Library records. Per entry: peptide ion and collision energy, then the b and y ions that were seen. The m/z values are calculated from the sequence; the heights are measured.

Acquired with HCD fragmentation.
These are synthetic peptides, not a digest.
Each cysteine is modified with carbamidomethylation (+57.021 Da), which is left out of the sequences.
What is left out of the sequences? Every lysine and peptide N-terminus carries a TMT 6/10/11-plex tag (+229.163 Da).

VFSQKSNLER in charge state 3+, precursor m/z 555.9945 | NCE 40
175.119 100 y1
304.162 6 y2
329.239 36 b1
417.246 5 y3
476.307 16 b2
488.293 2 y6^2+
524.831 19 b5^2+
531.289 4 y4
552.322 3 y7^2+
563.339 9 b3
568.347 14 b6^2+
595.838 10 y8^2+
618.321 9 y5
625.369 45 b7^2+
669.372 28 y9^2+
681.911 9 b8^2+
691.398 7 b4
746.432 21 b9^2+
975.578 2 y6
1103.637 1 y7
1190.669 3 y8
1337.737 7 y9

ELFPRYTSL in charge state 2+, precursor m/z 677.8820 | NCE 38
132.102 7 y1
219.134 20 y2
320.182 5 y3
359.213 51 b1
436.763 37 b5^2+
472.297 46 b2
483.245 7 y4
518.295 5 b6^2+
568.819 7 b7^2+
612.335 17 b8^2+
619.365 100 b3
639.346 2 y5
716.418 5 b4
736.399 24 y6
883.467 24 y7
996.551 32 y8

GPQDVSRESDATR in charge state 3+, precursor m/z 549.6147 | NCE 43
175.119 92 y1
276.167 8 y2
287.192 44 b1
347.204 81 y3
384.244 5 b2
417.707 2 y7^2+
461.223 4 y8^2+
462.231 7 y4
485.269 4 b7^2+
510.757 25 y9^2+
512.303 22 b3
549.263 23 y5
549.791 5 b8^2+
568.271 2 y10^2+
593.307 3 b9^2+
627.330 100 b4
632.300 2 y11^2+
650.820 42 b10^2+
678.305 22 y6
680.826 3 y12^2+
686.339 3 b11^2+
726.398 11 b5
736.863 5 b12^2+
813.430 5 b6

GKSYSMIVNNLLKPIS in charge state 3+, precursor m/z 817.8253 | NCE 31
316.187 38 y3
447.776 7 b4^2+
491.292 10 b5^2+
556.812 59 b6^2+
613.354 100 b7^2+
662.889 86 b8^2+
673.445 41 y4
719.910 62 b9^2+
776.932 90 b10^2+
786.529 45 y5
833.474 69 b11^2+
890.016 21 b12^2+
899.613 14 y6
1013.656 10 y7
1068.645 38 b13^2+
1112.617 7 b6
1127.699 17 y8
1225.702 7 b7
1226.767 10 y9
1324.770 3 b8

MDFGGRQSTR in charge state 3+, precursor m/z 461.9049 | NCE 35
175.119 25 y1
276.167 3 y2
352.694 1 y6^2+
361.211 6 b1
363.199 8 y3
381.204 2 y7^2+
447.229 15 b6^2+
454.738 100 y8^2+
476.238 72 b2
491.257 14 y4
511.258 2 b7^2+
512.252 5 y9^2+
554.774 4 b8^2+
605.298 8 b9^2+
623.306 6 b3
680.328 5 b4
737.349 3 b5

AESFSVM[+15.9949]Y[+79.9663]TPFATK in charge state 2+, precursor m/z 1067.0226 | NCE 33
301.207 42 b1
376.276 90 y1
430.250 76 b2
477.323 74 y2
517.282 45 b3
548.361 71 y3
664.350 47 b4
695.429 7 y4
751.382 45 b5
792.482 100 y5
850.451 43 b6
893.529 24 y6
997.486 10 b7
1136.559 10 y7
1240.516 5 b8
1283.594 5 y8
1341.564 8 b9
1382.663 2 y9
1469.695 3 y10
1585.685 3 b11
1656.722 2 b12
1703.795 1 y12